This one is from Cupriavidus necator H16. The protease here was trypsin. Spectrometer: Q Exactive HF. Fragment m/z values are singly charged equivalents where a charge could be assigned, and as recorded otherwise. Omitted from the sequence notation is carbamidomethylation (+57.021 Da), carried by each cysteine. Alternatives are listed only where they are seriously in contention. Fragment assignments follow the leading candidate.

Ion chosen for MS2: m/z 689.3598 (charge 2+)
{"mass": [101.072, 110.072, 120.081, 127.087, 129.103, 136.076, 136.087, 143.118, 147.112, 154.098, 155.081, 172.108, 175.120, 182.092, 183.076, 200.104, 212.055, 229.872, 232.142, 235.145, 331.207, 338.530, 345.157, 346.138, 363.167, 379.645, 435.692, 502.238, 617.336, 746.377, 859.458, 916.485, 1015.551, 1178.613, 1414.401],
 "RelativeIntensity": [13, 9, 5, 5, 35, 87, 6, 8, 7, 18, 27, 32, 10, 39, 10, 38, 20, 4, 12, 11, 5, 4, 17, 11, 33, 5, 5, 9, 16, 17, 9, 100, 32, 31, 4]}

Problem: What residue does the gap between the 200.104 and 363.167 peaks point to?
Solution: Gap of 163.063 observed, consistent with residue mass 163.063 for tyrosine (Y).

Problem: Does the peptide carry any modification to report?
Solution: The answer is no.

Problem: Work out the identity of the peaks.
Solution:
y1 +R 175.120
y2 +G 232.142
y3 +V 331.207
y6 +SAQ 617.336
y7 +E 746.377
y8 +L 859.458
y9 +G 916.485
y10 +V 1015.551
y11 +Y 1178.613
b2 +QA 200.104
b3 +Y 363.167
b2-H2O 182.092
b2-NH3 183.076
b3-H2O 345.157
b3-NH3 346.138
b5-NH3 502.238
a1 101.072
a2 172.108
Imm-Y 136.076

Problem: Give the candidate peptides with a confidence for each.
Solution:
1. QAYVGLESAQVGR (confidence 99%)

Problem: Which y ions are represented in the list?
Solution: y1, y2, y3, y6, y7, y8, y9, y10 and y11.

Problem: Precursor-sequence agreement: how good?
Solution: theoretical_mz=689.3597; error=+0.2 ppm.

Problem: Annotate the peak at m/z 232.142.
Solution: Identity of m/z 232.142: y2 - the last 2 residues (GR), charge 1+.

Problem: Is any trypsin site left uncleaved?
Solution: The peptide contains none.